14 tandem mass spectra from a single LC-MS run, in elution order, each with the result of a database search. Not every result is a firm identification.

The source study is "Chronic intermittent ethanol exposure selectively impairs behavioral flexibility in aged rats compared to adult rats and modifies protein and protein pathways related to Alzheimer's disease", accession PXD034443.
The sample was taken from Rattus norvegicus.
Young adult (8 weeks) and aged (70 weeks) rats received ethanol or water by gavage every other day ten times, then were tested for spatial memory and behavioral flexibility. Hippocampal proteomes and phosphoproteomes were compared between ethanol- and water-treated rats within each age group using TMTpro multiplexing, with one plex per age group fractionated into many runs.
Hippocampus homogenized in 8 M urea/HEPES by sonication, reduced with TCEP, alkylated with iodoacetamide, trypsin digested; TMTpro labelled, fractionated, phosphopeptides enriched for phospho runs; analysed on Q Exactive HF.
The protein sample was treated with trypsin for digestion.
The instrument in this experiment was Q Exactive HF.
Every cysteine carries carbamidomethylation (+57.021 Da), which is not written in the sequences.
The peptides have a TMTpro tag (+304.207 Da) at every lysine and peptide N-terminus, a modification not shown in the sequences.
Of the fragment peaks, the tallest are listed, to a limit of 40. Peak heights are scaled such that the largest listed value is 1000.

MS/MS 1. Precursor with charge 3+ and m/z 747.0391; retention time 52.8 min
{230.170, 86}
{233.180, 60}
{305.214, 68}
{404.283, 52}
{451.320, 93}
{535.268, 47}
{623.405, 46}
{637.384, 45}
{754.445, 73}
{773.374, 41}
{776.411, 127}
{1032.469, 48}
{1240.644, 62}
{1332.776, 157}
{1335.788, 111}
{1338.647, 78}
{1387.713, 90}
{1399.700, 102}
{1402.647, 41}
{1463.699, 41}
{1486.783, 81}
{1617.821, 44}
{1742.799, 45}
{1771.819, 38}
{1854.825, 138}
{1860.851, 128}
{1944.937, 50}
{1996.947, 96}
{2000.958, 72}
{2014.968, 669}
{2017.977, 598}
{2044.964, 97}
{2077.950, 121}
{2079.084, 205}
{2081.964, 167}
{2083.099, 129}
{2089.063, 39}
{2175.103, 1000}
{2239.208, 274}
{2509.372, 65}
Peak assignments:
451.320 y1 +K
637.384 y3 +GE
1463.699 y11
404.283 b1 +V
776.411 b4 +EQD
1402.647 b10
1399.700 y11-CH4SO
1771.819 y14-CH4SO
1338.647 b10-CH4SO
305.214 intact tag
Top candidate: VEQDLAM[Oxidation]GTDAEGEK and a sodium ion in place of a proton (+21.982 Da), position not fixed by the fragments (weak)

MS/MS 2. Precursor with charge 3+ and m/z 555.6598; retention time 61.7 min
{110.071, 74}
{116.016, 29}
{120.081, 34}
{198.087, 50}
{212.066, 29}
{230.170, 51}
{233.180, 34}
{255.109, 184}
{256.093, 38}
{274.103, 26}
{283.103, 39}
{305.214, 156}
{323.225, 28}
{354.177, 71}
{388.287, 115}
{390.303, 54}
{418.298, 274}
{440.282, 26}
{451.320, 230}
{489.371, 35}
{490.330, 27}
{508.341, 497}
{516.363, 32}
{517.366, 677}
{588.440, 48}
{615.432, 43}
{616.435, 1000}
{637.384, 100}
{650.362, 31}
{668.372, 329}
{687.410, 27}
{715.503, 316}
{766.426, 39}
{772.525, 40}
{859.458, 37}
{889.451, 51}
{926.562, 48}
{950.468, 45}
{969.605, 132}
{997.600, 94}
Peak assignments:
451.320 y1 +K
508.341 y2 +G
668.372 y3 +C
950.468 y7
418.298 b1 +L
517.366 b2 +V
616.435 b3 +V
715.503 b4 +V
772.525 b5 +G
926.562 b7 +D[Dehydrated]G
997.600 b8 +A
490.330 y2-H2O
650.362 y3-H2O
390.303 a1
489.371 a2
588.440 a3
969.605 a8
212.066 int(GD[Dehydrated]G)
283.103 int(GD[Dehydrated]GA)
305.214 intact tag
Top candidate: LVVVGD[Dehydrated]GACGK (strong)
Matched intensity: 79%; Backbone bonds with an ion: 9 of 10

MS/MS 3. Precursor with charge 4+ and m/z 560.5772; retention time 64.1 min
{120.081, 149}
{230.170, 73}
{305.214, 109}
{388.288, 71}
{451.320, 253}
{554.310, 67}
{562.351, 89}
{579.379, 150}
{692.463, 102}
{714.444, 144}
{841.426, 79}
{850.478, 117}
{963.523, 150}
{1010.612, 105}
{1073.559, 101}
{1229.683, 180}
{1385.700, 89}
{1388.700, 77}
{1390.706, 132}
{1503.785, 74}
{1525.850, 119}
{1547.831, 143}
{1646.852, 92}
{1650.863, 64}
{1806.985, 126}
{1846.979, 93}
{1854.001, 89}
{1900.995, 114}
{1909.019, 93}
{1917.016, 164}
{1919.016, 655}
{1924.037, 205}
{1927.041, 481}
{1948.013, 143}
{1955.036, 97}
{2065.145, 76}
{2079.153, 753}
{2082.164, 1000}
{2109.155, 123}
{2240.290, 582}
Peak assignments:
451.320 y1 +K
579.379 y2 +Q
692.463 y3 +I
1229.683 y7
1010.612 b4
1547.831 b8
562.351 y2-NH3
305.214 intact tag
Top candidate: KSADTLWDIQK plus a sodium ion in place of a proton (+21.982 Da), site not determined (weak)

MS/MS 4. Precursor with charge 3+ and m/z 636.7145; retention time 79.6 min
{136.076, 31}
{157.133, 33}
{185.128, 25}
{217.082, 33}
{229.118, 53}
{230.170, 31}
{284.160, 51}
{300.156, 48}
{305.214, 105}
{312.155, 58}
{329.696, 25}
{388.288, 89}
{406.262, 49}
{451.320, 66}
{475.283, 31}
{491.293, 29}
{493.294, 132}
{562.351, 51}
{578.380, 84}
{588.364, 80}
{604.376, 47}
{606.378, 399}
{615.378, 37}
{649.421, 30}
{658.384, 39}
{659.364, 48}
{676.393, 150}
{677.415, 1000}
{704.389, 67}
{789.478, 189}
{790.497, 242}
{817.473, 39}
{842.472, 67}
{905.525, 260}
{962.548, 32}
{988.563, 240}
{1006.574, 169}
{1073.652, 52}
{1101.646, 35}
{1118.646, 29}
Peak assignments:
451.320 y1 +K
562.351 y2 +Q[Ammonia-loss]
676.393 y3 +N
789.478 y4 +I
1118.646 y7 +DTI
406.262 b1 +T
493.294 b2 +S
606.378 b3 +I
677.415 b4 +A
790.497 b5 +I
905.525 b6 +D
1006.574 b7 +T
658.384 y3-H2O
659.364 y3-NH3
475.283 b2-H2O
588.364 b3-H2O
988.563 b7-H2O
1101.646 b8-H2O
578.380 a3
649.421 a4
157.133 int(IA-CO)
185.128 int(IA)
217.082 int(DT)
229.118 int(ID)
300.156 int(AID)
305.214 intact tag
Top candidate: TSIAIDTIINQ[Ammonia-loss]K (weak) / TSIAIDTIIN[Ammonia-loss]QK (very weak)
Positional isomers that this scan does not fully resolve.

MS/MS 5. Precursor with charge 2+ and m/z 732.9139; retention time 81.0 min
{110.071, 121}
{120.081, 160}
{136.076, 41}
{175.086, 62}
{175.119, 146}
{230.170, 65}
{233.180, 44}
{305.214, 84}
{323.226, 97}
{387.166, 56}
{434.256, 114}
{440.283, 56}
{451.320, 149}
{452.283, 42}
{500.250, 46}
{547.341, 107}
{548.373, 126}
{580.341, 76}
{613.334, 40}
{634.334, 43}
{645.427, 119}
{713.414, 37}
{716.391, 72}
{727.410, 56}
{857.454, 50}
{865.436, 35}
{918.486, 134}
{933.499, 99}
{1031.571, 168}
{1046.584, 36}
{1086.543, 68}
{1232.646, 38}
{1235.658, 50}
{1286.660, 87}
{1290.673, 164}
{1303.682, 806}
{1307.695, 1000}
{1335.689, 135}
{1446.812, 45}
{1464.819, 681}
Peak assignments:
175.119 y1 +R
918.486 y7
1031.571 y8 +L
434.256 b1 +E
547.341 b2 +L
933.499 b5 +PSW[Oxidation]
1046.584 b6 +I
713.414 b4-H2O
1464.819 prec
305.214 intact tag
Top candidate: ELPSW[Oxidation]ILMR (moderate)

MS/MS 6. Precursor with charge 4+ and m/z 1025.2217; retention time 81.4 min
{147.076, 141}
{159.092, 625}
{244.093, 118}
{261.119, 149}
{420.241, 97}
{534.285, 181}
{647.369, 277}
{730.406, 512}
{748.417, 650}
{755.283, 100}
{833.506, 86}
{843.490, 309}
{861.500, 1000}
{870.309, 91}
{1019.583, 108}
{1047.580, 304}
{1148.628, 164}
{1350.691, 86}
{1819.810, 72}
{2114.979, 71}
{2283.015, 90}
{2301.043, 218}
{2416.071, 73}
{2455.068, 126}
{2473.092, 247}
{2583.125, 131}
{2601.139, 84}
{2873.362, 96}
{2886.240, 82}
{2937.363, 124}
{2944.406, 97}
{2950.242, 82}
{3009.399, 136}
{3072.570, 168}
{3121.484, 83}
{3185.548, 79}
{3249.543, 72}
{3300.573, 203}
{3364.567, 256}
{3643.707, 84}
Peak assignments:
147.076 y1 +Q
261.119 y2 +N
755.283 y6
870.309 y7 +D
2114.979 y15
2301.043 y17 +GE
2416.071 y18 +D
2473.092 y19 +G
2601.139 y20 +Q
2950.242 y23 +SDM[Oxidation]
420.241 b1 +D
534.285 b2 +N
647.369 b3 +L
748.417 b4 +T
861.500 b5 +L
1047.580 b6 +W
1148.628 b7 +T
1350.691 b9 +SD
244.093 y2-NH3
2283.015 y17-H2O
2455.068 y19-H2O
2583.125 y20-H2O
2886.240 y23-CH4SO
730.406 b4-H2O
843.490 b5-H2O
833.506 a5
1019.583 a6
159.092 immonium W
Top candidate: DNLTLWTSDM[Oxidation]QGDGEEQNKEALQDVEDENQ and a sodium ion in place of a proton (+21.982 Da), position not fixed by the fragments (strong)

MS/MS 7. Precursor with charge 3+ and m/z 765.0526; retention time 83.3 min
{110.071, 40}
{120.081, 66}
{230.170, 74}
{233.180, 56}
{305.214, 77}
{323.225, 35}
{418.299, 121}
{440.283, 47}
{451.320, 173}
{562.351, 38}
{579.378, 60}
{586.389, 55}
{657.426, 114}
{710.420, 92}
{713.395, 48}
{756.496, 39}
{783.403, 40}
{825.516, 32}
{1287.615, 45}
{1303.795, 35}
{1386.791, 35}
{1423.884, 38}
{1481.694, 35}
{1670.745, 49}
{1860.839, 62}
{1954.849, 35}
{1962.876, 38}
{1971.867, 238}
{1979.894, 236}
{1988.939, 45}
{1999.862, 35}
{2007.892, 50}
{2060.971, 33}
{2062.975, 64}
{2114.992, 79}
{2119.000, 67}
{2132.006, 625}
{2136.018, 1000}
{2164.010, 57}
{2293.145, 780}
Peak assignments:
451.320 y1 +K
1481.694 y10
713.395 b4
1670.745 b12
2293.145 prec
120.081 immonium F
305.214 intact tag
Top candidate: GFGFVCFSSPEEATK with a sodium ion in place of a proton (+21.982 Da) (unlocalised) (weak)

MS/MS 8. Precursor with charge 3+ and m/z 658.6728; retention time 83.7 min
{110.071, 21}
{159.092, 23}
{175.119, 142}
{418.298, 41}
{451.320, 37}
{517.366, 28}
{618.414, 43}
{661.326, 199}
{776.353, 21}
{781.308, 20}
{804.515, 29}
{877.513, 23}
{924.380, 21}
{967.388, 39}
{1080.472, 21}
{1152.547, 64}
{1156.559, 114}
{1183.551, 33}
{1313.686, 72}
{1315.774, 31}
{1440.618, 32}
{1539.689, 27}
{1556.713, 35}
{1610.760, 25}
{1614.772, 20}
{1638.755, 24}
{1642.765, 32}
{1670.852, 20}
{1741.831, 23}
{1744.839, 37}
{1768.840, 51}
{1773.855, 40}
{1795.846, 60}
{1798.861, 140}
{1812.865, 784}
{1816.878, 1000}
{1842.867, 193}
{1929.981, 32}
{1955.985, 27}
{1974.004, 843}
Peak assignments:
175.119 y1 +R
661.326 y6
1556.713 y13
418.298 b1 +L
517.366 b2 +V
618.414 b3 +T
877.513 b5 +MQ
1313.686 b8 +IWD[Cation:Na]
1670.852 b12
781.308 y7-NH3
967.388 y8-NH3
1080.472 y9-NH3
1440.618 y12-NH3
1539.689 y13-NH3
1974.004 prec
159.092 immonium W
Top candidate: LVTMQIWDTAGQER with a sodium ion in place of a proton (+21.982 Da); the site is not settled (strong)

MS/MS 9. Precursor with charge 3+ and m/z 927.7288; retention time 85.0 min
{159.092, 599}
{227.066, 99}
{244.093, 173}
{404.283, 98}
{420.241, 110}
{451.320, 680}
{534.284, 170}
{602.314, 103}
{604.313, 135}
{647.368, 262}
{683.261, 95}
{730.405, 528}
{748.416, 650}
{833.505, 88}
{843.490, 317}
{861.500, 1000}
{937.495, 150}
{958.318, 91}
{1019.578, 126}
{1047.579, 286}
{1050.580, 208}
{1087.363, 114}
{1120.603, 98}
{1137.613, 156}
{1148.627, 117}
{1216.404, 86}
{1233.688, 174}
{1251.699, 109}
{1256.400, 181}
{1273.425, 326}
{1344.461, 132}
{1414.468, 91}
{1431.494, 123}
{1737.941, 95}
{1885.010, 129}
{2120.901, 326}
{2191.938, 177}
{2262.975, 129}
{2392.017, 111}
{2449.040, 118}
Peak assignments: -
Top candidate: not identified

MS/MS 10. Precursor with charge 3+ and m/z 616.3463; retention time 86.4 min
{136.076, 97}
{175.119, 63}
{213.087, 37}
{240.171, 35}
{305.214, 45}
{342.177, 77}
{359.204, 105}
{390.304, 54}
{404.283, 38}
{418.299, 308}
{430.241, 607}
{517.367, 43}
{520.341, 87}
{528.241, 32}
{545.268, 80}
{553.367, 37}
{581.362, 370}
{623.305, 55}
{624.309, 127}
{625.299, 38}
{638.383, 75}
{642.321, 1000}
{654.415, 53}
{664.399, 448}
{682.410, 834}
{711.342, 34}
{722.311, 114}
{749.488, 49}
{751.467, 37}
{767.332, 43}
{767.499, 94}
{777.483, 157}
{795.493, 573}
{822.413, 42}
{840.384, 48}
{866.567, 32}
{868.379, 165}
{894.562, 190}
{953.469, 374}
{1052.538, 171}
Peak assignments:
175.119 y1 +R
359.204 y3 +PS
430.241 y4 +A
545.268 y5 +D
642.321 y6 +P
840.384 y8 +TD[Dehydrated]
953.469 y9 +L
1052.538 y10 +V
418.299 b1 +L
581.362 b2 +Y
682.410 b3 +T
795.493 b4 +L
894.562 b5 +V
342.177 y3-NH3
528.241 y5-NH3
624.309 y6-H2O
625.299 y6-NH3
722.311 y7-NH3
664.399 b3-H2O
777.483 b4-H2O
390.304 a1
553.367 a2
654.415 a3
767.499 a4
866.567 a5
213.087 int(PD)
136.076 immonium Y
305.214 intact tag
Top candidate: LYTLVLTD[Dehydrated]PDAPSR (moderate) / LYTLVLT[Dehydrated]DPDAPSR (very weak)
Positional isomers that this scan does not fully resolve.

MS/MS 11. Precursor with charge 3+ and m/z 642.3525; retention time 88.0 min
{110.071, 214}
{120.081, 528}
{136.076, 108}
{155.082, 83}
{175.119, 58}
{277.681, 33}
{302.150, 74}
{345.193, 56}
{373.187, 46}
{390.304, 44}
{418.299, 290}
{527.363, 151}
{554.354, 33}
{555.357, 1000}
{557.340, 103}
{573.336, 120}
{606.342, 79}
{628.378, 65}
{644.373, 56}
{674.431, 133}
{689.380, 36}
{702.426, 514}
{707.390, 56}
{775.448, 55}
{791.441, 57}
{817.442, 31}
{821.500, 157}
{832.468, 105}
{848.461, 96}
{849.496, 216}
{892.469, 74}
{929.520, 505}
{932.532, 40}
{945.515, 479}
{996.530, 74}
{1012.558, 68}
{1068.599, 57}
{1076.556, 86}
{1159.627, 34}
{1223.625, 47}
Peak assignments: -
Top candidate: no confident match

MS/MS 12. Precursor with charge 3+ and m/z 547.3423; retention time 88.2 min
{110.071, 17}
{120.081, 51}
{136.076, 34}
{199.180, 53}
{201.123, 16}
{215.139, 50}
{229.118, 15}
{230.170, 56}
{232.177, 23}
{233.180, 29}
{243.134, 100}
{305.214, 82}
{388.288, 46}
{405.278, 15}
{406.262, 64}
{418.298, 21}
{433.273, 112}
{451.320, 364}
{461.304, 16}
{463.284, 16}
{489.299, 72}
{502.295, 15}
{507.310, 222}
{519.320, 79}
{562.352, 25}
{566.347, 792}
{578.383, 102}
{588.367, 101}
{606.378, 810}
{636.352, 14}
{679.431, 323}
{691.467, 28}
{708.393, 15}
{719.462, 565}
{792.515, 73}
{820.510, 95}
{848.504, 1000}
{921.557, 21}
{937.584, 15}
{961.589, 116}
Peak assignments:
451.320 y1 +K
566.347 y2 +D
679.431 y3 +L
792.515 y4 +L
921.557 y5 +E
406.262 b1 +T
507.310 b2 +T
606.378 b3 +V
719.462 b4 +L
848.504 b5 +E
961.589 b6 +L
489.299 b2-H2O
588.367 b3-H2O
578.383 a3
691.467 a4
820.510 prec++
201.123 int(TV)
215.139 int(LE-CO)
229.118 int(LD)
243.134 int(LE)
305.214 intact tag
Top candidate: TTVLELLDK (very strong)
Matched intensity: 89%; Backbone bonds with an ion: 8 of 8; Cleavage: one end was not made by the enzyme

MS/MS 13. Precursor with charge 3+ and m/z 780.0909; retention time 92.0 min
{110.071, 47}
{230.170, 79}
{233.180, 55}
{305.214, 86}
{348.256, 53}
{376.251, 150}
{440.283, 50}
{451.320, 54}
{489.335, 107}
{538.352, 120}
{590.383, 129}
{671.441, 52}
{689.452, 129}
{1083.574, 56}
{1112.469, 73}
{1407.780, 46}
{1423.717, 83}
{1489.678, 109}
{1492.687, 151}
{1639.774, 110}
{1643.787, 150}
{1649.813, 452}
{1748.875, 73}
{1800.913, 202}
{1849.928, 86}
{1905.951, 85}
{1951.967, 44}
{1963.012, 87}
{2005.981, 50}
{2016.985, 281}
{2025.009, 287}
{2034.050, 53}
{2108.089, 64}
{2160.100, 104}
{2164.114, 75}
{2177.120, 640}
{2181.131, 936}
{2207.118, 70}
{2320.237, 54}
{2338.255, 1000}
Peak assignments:
451.320 y1 +K
538.352 y2 +S
1649.813 y11
1748.875 y12 +V
1849.928 y13 +T
1963.012 y14 +L
376.251 b1 +A
489.335 b2 +L
590.383 b3 +T
689.452 b4 +V
1407.780 b10
1800.913 b13 +MFD
671.441 b4-H2O
348.256 a1
2338.255 prec
305.214 intact tag
Top candidate: ALTVPELTQQMFDSK + a sodium ion in place of a proton (+21.982 Da) (site open) (strong)

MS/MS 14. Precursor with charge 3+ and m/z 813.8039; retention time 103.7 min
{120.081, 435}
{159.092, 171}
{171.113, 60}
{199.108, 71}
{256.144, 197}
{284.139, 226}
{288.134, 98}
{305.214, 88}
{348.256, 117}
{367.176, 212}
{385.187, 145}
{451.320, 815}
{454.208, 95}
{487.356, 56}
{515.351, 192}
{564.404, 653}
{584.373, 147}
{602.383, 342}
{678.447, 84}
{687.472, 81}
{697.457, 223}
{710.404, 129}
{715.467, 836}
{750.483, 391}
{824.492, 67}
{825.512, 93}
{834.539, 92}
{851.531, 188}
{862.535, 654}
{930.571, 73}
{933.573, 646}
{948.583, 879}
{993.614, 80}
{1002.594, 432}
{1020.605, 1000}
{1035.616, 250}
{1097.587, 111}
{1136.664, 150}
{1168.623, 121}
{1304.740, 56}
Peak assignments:
451.320 y1 +K
564.404 y2 +L
750.483 y3 +W
851.531 y4 +T
948.583 y5 +P
1035.616 y6 +S
1136.664 y7 +T
710.404 y9++ +PW
515.351 b2 +PI
602.383 b3 +S
715.467 b4 +L
862.535 b5 +F
933.573 b6 +A
1020.605 b7 +S
930.571 y5-H2O
1304.740 y8-H2O
584.373 b3-H2O
697.457 b4-H2O
1002.594 b7-H2O
487.356 a2
687.472 a4
834.539 a5
171.113 int(PT-CO)
199.108 int(PT)
256.144 int(PW-CO)
284.139 int(PW)
288.134 int(WT)
367.176 int(PWT-H2O)
385.187 int(PWT)
120.081 immonium F
159.092 immonium W
305.214 intact tag
Top candidate: PISLFASPWTSPTWLK (very strong)
Matched intensity: 93%; Backbone bonds with an ion: 13 of 15